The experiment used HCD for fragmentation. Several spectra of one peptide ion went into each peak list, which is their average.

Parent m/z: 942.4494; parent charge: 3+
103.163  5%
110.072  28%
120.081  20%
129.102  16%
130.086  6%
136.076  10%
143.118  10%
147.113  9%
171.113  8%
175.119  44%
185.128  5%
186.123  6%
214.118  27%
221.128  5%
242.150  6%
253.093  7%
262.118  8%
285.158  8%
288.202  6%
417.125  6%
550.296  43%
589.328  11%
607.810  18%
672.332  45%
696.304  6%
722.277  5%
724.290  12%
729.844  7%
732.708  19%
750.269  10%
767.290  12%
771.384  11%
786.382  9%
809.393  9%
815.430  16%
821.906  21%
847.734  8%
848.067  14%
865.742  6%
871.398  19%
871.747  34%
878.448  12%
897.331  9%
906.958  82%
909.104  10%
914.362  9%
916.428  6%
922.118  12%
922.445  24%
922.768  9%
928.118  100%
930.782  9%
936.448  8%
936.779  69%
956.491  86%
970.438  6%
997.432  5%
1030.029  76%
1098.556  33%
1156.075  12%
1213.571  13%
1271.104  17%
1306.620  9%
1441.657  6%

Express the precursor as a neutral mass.
First m/z − 1.00728, then × 3: 2824.326 Da.

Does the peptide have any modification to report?
Yes, the peptide is modified: carbamylation on the N-terminus.

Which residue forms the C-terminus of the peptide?
R, that is, arginine.

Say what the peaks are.
110.072 H immonium, 120.081 F immonium, 143.118 int. GL-CO, 171.113 int. GL, 175.119 y1, 185.128 int. LA, 186.123 a2, 214.118 b2, 242.150 int. GLA, 253.093 int. DH, 285.158 b3, 417.125 int. ADDD, 550.296 y9^2, 589.328 y5, 607.810 y10^2, 672.332 y11^2, 729.844 y12^2, 767.290 b7, 786.382 y13^2, 815.430 y7, 821.906 y14^2, 847.734 y22^3, 848.067 y22^3 isotope, 878.448 y15^2, 906.958 y16^2, 909.104 y24^3, 914.362 b8, 936.448 prec-H2O^3, 936.779 prec-NH3^3, 956.491 y17^2, 1030.029 y18^2, 1098.556 y19^2, 1156.075 y20^2, 1213.571 y21^2, 1271.104 y22^2, 1306.620 y23^2, 1441.657 y12-NH3

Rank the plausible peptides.
[Carbamyl]-GLADDDHFVGLAIDEDRQPELTAER - firm